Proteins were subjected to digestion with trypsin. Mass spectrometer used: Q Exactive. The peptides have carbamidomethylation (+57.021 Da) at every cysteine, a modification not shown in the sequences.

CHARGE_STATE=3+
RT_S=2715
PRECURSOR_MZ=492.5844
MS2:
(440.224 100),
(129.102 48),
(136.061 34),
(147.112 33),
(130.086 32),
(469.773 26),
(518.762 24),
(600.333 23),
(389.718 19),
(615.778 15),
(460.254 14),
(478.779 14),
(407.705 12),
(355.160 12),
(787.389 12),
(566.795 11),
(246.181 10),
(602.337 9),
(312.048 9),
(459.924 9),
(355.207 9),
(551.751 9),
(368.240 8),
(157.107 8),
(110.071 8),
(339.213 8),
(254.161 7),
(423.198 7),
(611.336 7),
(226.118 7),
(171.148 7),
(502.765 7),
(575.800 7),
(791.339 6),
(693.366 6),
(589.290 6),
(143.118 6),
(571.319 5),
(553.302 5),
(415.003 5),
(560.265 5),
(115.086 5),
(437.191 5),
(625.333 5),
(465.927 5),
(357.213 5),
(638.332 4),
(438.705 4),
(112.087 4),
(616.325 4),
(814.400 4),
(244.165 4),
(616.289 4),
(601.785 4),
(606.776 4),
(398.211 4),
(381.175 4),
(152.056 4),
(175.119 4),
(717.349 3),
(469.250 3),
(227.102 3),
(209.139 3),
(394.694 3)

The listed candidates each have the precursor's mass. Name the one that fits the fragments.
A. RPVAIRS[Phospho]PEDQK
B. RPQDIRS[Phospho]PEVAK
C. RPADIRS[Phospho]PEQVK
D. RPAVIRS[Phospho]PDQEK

C
Matched b and y ions per candidate: 3 for A, 2 for B, 11 for C and 3 for D.

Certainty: confident, 99%
Peaks accounted for:
112.087,imm R-NH3
129.102,y1-H2O
130.086,y1-NH3
147.112,y1
227.102,internal-PE
246.181,y2
254.161,b2
355.160,internal-PEQ
355.207,b6²⁺
357.213,y3-NH3
389.718,b7-H3PO4²⁺
423.198,b4-NH3
437.191,internal-IRS[Phospho]
438.705,b7²⁺
440.224,b4
459.924,prec-H3PO4³⁺
460.254,prec-H3PO4³⁺ iso1
469.773,y8-H3PO4²⁺
502.765,b9-H3PO4²⁺
518.762,y8²⁺
551.751,b9²⁺
553.302,b5
566.795,b10-H3PO4²⁺
600.333,y5
606.776,b10-H2O²⁺
611.336,y11-H3PO4²⁺
615.778,b10²⁺
616.325,b11-H3PO4²⁺